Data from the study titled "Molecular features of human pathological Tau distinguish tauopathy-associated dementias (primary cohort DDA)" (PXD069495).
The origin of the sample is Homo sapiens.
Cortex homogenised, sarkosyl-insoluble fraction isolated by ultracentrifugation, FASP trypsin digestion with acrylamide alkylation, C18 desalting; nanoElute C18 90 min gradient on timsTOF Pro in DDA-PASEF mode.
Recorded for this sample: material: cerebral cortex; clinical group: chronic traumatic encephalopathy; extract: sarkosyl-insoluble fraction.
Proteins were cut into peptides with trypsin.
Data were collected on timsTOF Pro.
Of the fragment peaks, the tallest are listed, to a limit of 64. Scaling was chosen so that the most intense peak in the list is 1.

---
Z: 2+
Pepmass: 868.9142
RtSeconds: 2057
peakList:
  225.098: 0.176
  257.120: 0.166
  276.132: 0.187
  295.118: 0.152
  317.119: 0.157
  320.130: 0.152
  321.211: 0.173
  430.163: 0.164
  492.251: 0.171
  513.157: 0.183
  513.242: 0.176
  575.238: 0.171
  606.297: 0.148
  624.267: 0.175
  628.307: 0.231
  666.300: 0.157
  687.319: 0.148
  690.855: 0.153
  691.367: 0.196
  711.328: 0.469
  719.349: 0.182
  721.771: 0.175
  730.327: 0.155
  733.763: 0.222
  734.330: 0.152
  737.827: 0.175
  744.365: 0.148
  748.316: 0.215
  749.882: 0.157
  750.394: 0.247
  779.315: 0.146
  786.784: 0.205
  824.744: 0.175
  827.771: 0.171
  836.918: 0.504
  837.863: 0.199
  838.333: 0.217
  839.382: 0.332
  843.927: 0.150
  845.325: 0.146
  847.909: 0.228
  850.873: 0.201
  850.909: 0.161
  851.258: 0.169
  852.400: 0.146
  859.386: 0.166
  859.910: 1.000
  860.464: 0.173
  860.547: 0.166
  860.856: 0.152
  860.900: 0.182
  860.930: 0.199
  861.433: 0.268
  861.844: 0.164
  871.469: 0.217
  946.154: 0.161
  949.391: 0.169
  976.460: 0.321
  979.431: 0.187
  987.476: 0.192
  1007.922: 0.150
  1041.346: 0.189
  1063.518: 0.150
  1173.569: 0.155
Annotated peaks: 859.91 is p-H2O++, 711.33 is y5+, 839.38 is y6+, 976.46 is y7+, 1173.57 is b9+, 744.37 is b6-NH3+
Likeliest peptide: ELVQQYHQFQC[Propionamide]SR
Estimated confidence: high, 90%
PTMs: propionamide on C11; Monoisotopic mass: 1735.8100 Da; Precursor error: +2.2 ppm; Matched intensity: 19%; Bonds covered: 4 of 12; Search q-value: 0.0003; Protein match: BRISC and BRCA1-A complex member 2 (BABAM2, Q9NXR7)